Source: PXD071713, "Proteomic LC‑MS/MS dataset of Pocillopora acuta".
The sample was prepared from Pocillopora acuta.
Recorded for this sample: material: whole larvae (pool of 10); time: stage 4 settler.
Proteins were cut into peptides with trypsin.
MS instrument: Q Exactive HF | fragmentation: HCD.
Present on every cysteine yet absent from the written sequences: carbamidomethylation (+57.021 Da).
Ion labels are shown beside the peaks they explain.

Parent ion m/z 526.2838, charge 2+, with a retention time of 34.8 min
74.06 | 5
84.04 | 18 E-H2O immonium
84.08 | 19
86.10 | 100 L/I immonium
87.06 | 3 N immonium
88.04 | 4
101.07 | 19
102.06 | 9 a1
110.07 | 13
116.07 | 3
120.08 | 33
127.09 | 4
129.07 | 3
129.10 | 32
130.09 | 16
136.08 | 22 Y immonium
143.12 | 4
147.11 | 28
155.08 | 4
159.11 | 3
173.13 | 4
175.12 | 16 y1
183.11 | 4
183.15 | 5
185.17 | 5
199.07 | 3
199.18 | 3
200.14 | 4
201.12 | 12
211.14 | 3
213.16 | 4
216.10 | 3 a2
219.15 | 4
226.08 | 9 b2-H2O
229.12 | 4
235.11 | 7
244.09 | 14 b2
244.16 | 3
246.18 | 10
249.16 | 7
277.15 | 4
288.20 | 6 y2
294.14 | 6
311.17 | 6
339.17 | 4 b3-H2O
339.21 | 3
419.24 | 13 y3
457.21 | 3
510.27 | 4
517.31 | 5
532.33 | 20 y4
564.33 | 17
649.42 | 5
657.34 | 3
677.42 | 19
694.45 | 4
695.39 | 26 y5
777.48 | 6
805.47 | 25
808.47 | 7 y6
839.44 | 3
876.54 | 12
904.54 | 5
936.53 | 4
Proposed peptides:
1) ENIYIMLR - 99%
Modified residues: none
Molecular formula: C47H78N12O13S
Calculated monoisotopic mass: 1050.5532 Da
Cleavages seen: 6 of 7
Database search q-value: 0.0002